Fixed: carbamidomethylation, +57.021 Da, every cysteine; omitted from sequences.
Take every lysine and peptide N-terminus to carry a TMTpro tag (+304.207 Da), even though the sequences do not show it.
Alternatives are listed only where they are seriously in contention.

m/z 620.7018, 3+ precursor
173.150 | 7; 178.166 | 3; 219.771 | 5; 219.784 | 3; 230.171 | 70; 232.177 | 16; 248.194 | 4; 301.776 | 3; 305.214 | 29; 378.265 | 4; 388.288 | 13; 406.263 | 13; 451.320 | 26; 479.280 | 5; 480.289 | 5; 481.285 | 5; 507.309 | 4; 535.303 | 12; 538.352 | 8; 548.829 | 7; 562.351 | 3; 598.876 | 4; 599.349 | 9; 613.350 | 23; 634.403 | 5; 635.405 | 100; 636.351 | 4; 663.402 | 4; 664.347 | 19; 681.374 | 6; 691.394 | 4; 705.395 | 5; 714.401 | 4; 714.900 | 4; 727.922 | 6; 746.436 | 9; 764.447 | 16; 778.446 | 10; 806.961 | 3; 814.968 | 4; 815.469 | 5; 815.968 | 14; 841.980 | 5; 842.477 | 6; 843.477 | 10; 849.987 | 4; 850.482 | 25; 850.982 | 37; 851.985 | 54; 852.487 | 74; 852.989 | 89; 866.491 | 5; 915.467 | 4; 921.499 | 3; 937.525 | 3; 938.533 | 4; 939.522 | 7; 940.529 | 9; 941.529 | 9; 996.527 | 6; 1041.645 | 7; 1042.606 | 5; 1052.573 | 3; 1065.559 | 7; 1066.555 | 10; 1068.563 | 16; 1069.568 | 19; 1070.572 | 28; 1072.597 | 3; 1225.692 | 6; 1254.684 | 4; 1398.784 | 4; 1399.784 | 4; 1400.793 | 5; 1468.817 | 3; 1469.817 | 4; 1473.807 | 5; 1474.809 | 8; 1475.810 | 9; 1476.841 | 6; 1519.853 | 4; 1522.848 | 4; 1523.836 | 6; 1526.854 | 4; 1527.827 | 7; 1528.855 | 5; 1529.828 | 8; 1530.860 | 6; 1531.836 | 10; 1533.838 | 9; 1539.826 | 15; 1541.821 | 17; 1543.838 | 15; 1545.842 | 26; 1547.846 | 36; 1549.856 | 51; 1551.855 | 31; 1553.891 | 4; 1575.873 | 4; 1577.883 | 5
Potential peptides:
1) TEEKEPSK	99%
Monoisotopic mass: 1859.0822 Da | Precursor error: +0.7 ppm | Species: Arabidopsis thaliana | Neutral mass: 1859.084 Da | Stretches of unproven order: none
Marked peaks:
- tag ion, 305.214
- a1+, 378.265
- b1+, 406.263
- y1+, 451.320
- a2+, 507.309
- b2+, 535.303
- y2+, 538.352
- b4++, 548.829
- y5++, 598.876
- b5++, 613.350
- y3+, 635.405
- a3+, 636.351
- y6++, 663.402
- b3+, 664.347
- int EEK, 691.394
- b7++, 705.395
- y7++, 727.922
- y4-H2O+, 746.436
- y4+, 764.447
- b5+, 1225.692

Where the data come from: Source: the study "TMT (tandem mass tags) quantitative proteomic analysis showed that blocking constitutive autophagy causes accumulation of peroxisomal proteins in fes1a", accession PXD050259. The sample analysed here came from Arabidopsis thaliana. The sample: material: seedlings; medium: MS solid medium. Proteins were proteolysed with trypsin. For these measurements the instrument was Q Exactive HF and fragmentation was done by HCD.